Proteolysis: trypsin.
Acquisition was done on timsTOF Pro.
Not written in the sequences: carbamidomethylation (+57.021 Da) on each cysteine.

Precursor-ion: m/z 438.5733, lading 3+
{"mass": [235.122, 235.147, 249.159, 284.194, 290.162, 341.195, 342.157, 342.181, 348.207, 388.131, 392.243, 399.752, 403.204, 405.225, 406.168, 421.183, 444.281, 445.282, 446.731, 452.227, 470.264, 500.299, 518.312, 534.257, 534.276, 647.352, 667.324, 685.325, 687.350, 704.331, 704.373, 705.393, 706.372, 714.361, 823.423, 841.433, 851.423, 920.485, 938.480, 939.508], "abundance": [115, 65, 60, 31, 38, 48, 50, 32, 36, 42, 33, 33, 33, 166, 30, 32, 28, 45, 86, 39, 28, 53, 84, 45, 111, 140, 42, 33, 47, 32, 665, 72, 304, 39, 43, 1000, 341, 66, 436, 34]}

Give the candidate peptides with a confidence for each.
VYIPHGLIMDR
Probability correct: 0.99

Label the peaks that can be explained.
235.15: a2 | 284.19: int GLI | 405.23: int IPHG | 421.18: y3 | 534.28: y4 | 647.35: y5 | 687.35: y6-NH3 | 704.37: y6 | 823.42: y7-H2O | 841.43: y7 | 920.49: y8-H2O | 938.48: y8

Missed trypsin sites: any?
None.

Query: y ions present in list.
y3, y4, y5, y6, y7 and y8.

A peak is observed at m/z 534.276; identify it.
The ion observed at m/z 534.276 is y4. It represents the last 4 residues (IMDR), charge 1+.

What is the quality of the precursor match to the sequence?
Since the calculated m/z is 438.5727, the error works out to +1.4 ppm.